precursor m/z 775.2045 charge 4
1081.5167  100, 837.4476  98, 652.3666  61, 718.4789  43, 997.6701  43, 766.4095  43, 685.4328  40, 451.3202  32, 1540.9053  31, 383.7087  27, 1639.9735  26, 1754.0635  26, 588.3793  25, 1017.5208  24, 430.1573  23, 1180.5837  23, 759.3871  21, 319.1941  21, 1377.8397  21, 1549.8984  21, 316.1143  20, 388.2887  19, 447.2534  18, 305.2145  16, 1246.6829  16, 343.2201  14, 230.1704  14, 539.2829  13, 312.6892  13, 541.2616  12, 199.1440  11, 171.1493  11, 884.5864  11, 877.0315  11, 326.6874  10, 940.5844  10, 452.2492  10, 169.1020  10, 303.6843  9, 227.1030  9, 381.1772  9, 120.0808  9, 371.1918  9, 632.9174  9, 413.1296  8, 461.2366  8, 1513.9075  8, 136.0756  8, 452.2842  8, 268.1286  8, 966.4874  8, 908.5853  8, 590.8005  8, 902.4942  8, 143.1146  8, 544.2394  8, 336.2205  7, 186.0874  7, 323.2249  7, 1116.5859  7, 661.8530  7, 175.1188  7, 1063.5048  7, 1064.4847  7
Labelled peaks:
y1 +K[+304.2071]: 451.3202
y2 +H: 588.3793
y3 +P: 685.4328
y3 2+: 343.2201
y8: 1246.6829
b1 +[+304.2071]-F: 452.2842
b2 +K[+304.2071]: 884.5864
b3 +L: 997.6701
b7: 1377.8397
b8 +Y: 1540.9053
b9 +V: 1639.9735
b10 2+ +L: 877.0315
internal-PPGE: 381.1772
internal-PPGEY: 544.2394
imm(F): 120.0808
imm(Y): 136.0756
cleaved tag: 305.2145
Sequences that fit: {"[+304.2071]-FK[+304.2071]LPPGEYVLVPSTFEPHK[+304.2071]": "almost certain"}
Chemical formula: C130[13C]21H232N26[15N]6O36
Calculated monoisotopic mass: 3096.7834 Da
Error: +1.8 ppm
Intensity explained: 27%
Cleavages seen: 11 of 18
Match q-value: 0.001
Order not fixed by the main ion series: P4-E7, P12-E16

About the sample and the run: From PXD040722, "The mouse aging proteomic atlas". The biological material was derived from Mus musculus. The sample: strain: C57BL/6J; genotype: wild type; mixed in run: ages 6, 15, 24 and 30 months. Digestion was done with trypsin. For these measurements the instrument was Orbitrap Fusion Lumos.